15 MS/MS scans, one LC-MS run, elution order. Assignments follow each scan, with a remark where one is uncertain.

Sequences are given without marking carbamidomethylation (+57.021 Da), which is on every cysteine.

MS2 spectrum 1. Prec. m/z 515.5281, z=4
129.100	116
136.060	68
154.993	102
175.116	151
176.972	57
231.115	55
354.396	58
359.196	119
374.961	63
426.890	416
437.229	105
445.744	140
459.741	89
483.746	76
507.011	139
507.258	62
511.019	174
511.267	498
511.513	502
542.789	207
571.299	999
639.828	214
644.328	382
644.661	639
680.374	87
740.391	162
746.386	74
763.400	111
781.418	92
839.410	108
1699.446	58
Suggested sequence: KPRPSGGTHGSTRPANVPSR (prob. 0.90)
Precursor mass error: +0.1 ppm
Share of listed intensity explained: 81%
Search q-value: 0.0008
Assigned peaks:
y1: 175.12
y3: 359.20
y7: 740.39
y10(2+): 542.79
y11(2+): 571.30
y12(2+): 639.83
y12(3+): 426.89
y17(2+): 839.41
y19(3+): 644.33
b7: 680.37
b8: 781.42
b9(2+): 459.74
b8-18: 763.40
precursor-18(4+): 511.02
precursor-17(4+): 511.27
precursor-17(4+)+i: 511.51
y19(3+)+i: 644.66

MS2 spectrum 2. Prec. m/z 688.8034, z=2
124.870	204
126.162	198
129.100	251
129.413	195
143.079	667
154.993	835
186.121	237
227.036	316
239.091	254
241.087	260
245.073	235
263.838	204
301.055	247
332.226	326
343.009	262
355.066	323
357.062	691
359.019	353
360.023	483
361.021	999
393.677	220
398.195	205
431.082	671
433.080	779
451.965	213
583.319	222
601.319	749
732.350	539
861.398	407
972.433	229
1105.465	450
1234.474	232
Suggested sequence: AAEDEEMGPDGKK (prob. 0.90)
Precursor mass error: -0.2 ppm
Share of listed intensity explained: 26%
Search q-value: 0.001
Assigned peaks:
y3: 332.23
y6: 601.32
y8: 861.40
y10: 1105.47
b2: 143.08
y1-18: 129.10
y9-18: 972.43
internal PDGK: 398.20

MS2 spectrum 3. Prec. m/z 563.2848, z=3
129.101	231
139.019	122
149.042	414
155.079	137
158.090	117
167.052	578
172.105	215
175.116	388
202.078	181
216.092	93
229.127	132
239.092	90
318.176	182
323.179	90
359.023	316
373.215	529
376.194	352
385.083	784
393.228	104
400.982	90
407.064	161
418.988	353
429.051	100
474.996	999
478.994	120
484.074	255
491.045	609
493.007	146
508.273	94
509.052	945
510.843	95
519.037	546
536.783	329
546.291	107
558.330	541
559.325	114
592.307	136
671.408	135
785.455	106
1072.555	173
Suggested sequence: QASNSQGTENLGKPTR (prob. 0.90)
Precursor mass error: +2.4 ppm
Share of listed intensity explained: 26%
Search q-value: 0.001
Assigned peaks:
y1: 175.12
y3: 373.22
y5: 558.33
y6: 671.41
y7: 785.46
y7(2+): 393.23
y9(2+): 508.27
y10: 1072.56
y10(2+): 536.78
y1-17: 158.09
y11-17(2+): 592.31
a2: 172.11

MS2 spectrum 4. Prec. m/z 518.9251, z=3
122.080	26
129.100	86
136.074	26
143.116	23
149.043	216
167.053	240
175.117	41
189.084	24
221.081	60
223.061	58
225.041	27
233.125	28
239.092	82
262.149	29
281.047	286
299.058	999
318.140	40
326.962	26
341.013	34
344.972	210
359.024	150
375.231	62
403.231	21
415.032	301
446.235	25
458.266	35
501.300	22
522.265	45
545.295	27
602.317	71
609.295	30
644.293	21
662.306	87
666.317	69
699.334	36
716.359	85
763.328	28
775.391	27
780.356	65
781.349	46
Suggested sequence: TDKPYGINGSM[+15.9949]SLR (prob. 0.90)
Precursor mass error: +1.7 ppm
Share of listed intensity explained: 19%
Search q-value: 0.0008
Assigned peaks:
y1: 175.12
y3: 375.23
y4: 522.27
y5: 609.30
y6: 666.32
y7: 780.36
b6: 662.31
b7: 775.39
y4-64: 458.27
y5-64: 545.30
y6-64: 602.32
y7-64: 716.36
y7-17: 763.33
b6-18: 644.29
a2: 189.08
imm. Y: 136.07

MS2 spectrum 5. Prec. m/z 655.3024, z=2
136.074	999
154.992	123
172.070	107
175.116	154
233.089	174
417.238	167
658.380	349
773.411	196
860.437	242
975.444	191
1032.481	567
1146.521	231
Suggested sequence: YNGDSDLQLER (prob. 0.99)
Precursor mass error: -3.3 ppm
Share of listed intensity explained: 86%
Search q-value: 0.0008
Assigned peaks:
y1: 175.12
y3: 417.24
y5: 658.38
y6: 773.41
y7: 860.44
y9: 1032.48
y10: 1146.52
internal NG: 172.07
imm. Y: 136.07

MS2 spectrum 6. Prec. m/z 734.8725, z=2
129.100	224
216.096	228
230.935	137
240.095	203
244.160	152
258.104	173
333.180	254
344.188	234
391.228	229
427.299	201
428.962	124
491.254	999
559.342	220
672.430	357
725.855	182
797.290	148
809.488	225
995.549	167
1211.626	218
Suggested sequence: EQESDAHLLIASR (prob. 0.90)
Precursor mass error: -0.9 ppm
Share of listed intensity explained: 46%
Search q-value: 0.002
Assigned peaks:
y3: 333.18
y5: 559.34
y6: 672.43
y7: 809.49
y9: 995.55
y11: 1211.63
b2: 258.10
b7: 797.29
b2-18: 240.10
precursor-18(2+): 725.86

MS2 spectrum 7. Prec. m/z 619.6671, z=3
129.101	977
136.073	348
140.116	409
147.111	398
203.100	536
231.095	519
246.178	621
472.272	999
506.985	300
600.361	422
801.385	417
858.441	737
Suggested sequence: TELKAEEVVEEKPEVK (prob. 0.90)
Precursor mass error: +0.9 ppm
Share of listed intensity explained: 84%
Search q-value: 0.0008
Assigned peaks:
y1: 147.11
y2: 246.18
y5: 600.36
y7: 858.44
b2: 231.10
b4: 472.27
b7: 801.39
y1-18: 129.10
a2: 203.10

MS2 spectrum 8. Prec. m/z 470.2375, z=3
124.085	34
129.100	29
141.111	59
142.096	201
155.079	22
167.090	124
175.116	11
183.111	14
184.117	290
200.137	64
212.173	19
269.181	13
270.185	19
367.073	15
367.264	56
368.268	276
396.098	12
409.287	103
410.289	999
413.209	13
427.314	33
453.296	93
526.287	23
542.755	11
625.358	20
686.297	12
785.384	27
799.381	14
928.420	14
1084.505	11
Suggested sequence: NIPGVEICHVDR (prob. 0.45) / NLPGVEICHVDR (prob. 0.45)
Leucine and isoleucine cannot be told apart here.
Assigned peaks (top candidate):
y1: 175.12
y5: 686.30
y6: 799.38
y7: 928.42
y9: 1084.51
y9(2+): 542.76
a2: 200.14

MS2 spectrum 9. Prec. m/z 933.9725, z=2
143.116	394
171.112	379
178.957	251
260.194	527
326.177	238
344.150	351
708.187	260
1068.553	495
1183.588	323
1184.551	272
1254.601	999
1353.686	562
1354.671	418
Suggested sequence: AVTNQVADNYYRPDLK (prob. 0.90)
Precursor mass error: +1.8 ppm
Share of listed intensity explained: 67%
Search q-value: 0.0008
Assigned peaks:
y2: 260.19
y8: 1068.55
y9: 1183.59
y10: 1254.60
y11: 1353.69
b2: 171.11
a2: 143.12

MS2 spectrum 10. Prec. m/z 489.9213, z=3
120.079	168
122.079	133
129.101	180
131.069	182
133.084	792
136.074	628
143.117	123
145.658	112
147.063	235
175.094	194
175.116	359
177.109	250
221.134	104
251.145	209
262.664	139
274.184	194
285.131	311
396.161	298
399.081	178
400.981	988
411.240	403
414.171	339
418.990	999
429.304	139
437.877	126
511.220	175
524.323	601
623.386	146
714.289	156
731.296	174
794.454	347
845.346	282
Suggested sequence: HFEPYGNVLHVR (prob. 0.99)
Precursor mass error: +0.1 ppm
Share of listed intensity explained: 48%
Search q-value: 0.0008
Assigned peaks:
y1: 175.12
y2: 274.18
y3: 411.24
y4: 524.32
y4(2+): 262.66
y5: 623.39
y7: 794.45
b2: 285.13
b3: 414.17
b4: 511.22
b7: 845.35
b3-18: 396.16
internal LH: 251.15
imm. F: 120.08
imm. Y: 136.07

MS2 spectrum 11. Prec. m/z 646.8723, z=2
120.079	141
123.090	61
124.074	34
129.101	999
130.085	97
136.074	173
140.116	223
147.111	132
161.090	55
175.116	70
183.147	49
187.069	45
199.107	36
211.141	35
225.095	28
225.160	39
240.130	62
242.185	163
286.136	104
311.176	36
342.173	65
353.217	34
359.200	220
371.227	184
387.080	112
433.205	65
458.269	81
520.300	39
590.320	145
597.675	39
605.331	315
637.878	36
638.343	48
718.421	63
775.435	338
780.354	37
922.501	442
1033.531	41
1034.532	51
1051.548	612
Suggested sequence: LKEFGIFVPSR (prob. 0.99)
Precursor mass error: +0.9 ppm
Share of listed intensity explained: 55%
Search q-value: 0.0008
Assigned peaks:
y1: 175.12
y3: 359.20
y4: 458.27
y5: 605.33
y6: 718.42
y7: 775.44
y8: 922.50
y9: 1051.55
y10(2+): 590.32
b2: 242.19
b3: 371.23
y3-17: 342.17
y9-18: 1033.53
y9-17: 1034.53
b2-17: 225.16
b3-18: 353.22
precursor-17(2+): 638.34
imm. F: 120.08

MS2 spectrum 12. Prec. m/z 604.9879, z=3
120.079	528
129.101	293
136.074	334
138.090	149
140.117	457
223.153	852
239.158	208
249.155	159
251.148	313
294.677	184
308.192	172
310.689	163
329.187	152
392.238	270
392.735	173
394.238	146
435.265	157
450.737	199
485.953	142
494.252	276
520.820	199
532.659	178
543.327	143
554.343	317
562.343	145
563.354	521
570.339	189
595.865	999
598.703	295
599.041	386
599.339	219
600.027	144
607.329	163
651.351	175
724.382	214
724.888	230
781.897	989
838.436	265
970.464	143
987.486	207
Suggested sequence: HIDFSLISPFGGGRPGR (prob. 0.90)
Precursor mass error: -0.7 ppm
Share of listed intensity explained: 38%
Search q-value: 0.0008
Assigned peaks:
y3: 329.19
y9(2+): 450.74
y10(2+): 494.25
y12(2+): 607.33
y14(2+): 724.38
y15(2+): 781.90
y16(2+): 838.44
b2: 251.15
y10-17: 970.46
a2: 223.15
imm. F: 120.08
y14(2+)+i: 724.89

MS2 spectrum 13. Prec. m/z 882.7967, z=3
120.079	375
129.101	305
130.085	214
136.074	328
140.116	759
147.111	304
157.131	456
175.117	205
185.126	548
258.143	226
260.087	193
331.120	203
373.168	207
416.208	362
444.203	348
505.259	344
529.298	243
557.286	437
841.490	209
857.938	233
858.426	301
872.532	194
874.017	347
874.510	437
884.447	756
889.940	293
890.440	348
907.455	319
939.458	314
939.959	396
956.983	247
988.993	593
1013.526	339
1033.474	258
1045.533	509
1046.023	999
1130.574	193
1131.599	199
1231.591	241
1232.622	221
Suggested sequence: IASDGIIVVSM[+15.9949]EILRPQSTDGATEK (prob. 0.90)
Precursor mass error: +3.8 ppm
Share of listed intensity explained: 48%
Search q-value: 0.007
Assigned peaks:
y1: 147.11
y5: 505.26
y10: 1033.47
y17(2+): 939.46
y18(2+): 988.99
y19(2+): 1045.53
y21(2+): 1130.57
b2: 185.13
b5: 444.20
b6: 557.29
y1-18: 129.10
y1-17: 130.09
y2-18: 258.14
y17-64(2+): 907.46
a2: 157.13
a5: 416.21
internal SDG: 260.09
internal ASDG: 331.12
internal SDGI: 373.17
y17(2+)+i: 939.96

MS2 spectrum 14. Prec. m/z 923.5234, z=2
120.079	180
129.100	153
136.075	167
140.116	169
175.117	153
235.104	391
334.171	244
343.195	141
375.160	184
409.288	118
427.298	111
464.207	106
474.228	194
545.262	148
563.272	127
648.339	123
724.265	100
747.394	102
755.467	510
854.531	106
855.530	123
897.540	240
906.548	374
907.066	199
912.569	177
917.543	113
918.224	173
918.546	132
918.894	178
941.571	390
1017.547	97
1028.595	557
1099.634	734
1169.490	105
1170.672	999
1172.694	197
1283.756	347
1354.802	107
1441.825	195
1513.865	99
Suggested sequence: YAVASAIAASSVPSLVLAR (prob. 0.99)
Precursor mass error: -2.0 ppm
Share of listed intensity explained: 62%
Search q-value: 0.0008
Assigned peaks:
y1: 175.12
y7: 755.47
y8: 854.53
y9: 941.57
y10: 1028.60
y11: 1099.63
y12: 1170.67
y13: 1283.76
y14: 1354.80
y15: 1441.83
b2: 235.10
b3: 334.17
b6: 563.27
b8: 747.39
b5-18: 474.23
b6-18: 545.26
internal ASAI: 343.20
imm. Y: 136.08

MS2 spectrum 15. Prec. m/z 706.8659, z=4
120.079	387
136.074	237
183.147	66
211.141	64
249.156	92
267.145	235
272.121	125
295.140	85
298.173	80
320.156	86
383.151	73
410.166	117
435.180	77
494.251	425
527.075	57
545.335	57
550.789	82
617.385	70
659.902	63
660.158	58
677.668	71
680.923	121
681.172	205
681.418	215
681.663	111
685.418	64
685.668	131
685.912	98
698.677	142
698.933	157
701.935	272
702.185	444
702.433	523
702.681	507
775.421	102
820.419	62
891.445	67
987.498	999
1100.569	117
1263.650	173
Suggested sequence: FFDPLSLAGTLQDGVYIPDTEKLER (prob. 0.90)
Precursor mass error: +0.5 ppm
Share of listed intensity explained: 51%
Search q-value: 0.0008
Assigned peaks:
y4: 545.34
y6: 775.42
y8: 987.50
y8(2+): 494.25
y9: 1100.57
y9(2+): 550.79
y10: 1263.65
b2: 295.14
b3: 410.17
b7: 820.42
b8: 891.45
a2: 267.15
internal PL-28: 183.15
internal PL: 211.14
internal DGV: 272.12
internal PLS: 298.17
internal GVY: 320.16
internal DGVY: 435.18
imm. F: 120.08
imm. Y: 136.07

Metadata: Experimental condition: organism: Nicotiana benthamiana. The enzyme used for digestion was trypsin. For these measurements the instrument was Orbitrap Exploris 480 and fragmentation was done by HCD.